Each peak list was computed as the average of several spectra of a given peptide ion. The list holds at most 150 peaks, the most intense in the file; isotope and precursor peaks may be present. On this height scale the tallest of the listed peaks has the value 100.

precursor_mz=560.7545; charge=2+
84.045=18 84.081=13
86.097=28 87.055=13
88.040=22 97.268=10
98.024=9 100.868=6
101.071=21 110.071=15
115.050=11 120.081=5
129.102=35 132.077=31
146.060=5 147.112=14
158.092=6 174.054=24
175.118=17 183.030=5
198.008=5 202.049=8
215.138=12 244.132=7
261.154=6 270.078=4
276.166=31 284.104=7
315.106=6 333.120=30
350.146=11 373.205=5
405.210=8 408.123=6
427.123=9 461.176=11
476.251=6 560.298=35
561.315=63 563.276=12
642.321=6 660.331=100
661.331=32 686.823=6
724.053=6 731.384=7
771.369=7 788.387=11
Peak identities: 84.05 immonium E-H2O, 87.06 a1, 101.07 immonium Q, 158.09 y1-NH3, 175.12 y1, 276.17 y2, 315.11 b2-H2O, 333.12 b2, 405.21 y3, 461.18 b3, 476.25 y4, 563.28 y5, 642.32 y6-H2O, 660.33 y6, 661.33 y6 isotope, 771.37 y7-NH3, 788.39 y7
Top candidate: NW[Dioxidation]QPSAETR
Estimated confidence: 0.99
Chemical formula: C46H69N15O18 | Monoisotopic mass: 1119.4945 Da | Matched intensity: 44% | Taxon: Escherichia coli

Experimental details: Source organism: Escherichia coli. The technique used to fragment the peptides was HCD.